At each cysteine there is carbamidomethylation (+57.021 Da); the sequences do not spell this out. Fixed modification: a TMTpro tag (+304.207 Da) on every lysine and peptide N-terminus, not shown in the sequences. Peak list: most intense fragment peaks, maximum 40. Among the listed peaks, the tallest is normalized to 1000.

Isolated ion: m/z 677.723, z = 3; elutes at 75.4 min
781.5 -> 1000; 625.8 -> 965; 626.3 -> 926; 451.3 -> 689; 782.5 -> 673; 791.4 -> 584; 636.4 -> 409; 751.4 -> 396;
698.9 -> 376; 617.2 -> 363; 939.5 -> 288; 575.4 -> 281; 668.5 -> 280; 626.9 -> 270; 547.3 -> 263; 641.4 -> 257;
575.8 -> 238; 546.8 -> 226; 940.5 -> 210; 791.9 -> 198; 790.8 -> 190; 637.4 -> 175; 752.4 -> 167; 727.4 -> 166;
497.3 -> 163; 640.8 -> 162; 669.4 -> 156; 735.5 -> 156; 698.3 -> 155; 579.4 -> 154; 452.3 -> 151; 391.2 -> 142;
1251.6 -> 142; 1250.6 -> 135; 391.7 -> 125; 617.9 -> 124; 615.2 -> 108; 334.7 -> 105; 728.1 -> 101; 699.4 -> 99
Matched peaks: 451.3 -> y1 +K; 579.4 -> y2 +Q; 636.4 -> y3 +G; 751.4 -> y4 +D; 939.5 -> y6 +GM; 1250.6 -> y9 +PDV; 625.8 -> y9(2+); 668.5 -> b3 +HLI; 334.7 -> b3(2+); 781.5 -> b4 +I; 391.2 -> b4(2+); 497.3 -> b6(2+) +PD; 547.3 -> b7(2+) +V; 575.4 -> b8(2+) +G; 641.4 -> b9(2+) +M; 698.9 -> b10(2+) +D; 727.4 -> b11(2+) +G; 791.4 -> b12(2+) +Q; 452.3 -> y1+i; 637.4 -> y3+i; 669.4 -> b3+i; 752.4 -> y4+i; 940.5 -> y6+i
Peptide: HLIIPDVGMDGQK (prob. 99%)
Bonds covered: 9 of 12
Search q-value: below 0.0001
Residues the ladder does not order: H1-I3, P5-D6

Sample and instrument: Source organism: Streptomyces formicae. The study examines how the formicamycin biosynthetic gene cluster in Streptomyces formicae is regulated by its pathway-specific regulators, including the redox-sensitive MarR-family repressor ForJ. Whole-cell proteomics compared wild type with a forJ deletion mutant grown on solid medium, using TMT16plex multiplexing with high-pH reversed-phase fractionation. Proteins were proteolysed with trypsin. MS2 spectra: CID, acquired on Orbitrap Eclipse. Expect fragment mass errors of up to 0.5 m/z.